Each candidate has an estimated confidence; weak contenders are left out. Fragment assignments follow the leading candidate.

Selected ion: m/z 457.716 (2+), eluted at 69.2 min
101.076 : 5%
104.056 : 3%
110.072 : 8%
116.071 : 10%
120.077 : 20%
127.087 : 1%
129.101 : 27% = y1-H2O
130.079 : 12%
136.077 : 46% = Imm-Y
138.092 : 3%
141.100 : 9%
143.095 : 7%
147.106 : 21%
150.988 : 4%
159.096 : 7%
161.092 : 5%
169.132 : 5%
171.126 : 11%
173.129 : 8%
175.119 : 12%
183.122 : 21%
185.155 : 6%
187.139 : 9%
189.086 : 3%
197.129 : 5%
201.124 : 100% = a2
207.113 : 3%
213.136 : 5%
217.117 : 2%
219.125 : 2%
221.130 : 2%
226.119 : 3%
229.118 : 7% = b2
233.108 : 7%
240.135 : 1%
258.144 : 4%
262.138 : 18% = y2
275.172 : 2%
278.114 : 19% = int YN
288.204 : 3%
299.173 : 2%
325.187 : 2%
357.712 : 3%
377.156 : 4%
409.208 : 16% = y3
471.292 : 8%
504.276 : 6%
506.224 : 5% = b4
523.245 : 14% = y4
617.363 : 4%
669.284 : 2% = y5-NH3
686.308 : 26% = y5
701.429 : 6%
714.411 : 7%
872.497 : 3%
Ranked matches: {"DLYNFDK": "very likely, 95%"}
Modified residues: none
Chemical formula: C42H59N9O14
Intensity explained: 51%
Bonds covered: 4 of 6
Measured neutral mass: 913.417 Da

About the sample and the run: The sample is from Gallus gallus. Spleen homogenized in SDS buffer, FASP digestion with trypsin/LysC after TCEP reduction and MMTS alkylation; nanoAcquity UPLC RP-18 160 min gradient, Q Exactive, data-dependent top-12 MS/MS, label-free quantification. Sample details: strain: specific-pathogen-free White Leghorn; material: spleen; time: 4 days post-infection. enzyme=trypsin. The data come from Q Exactive.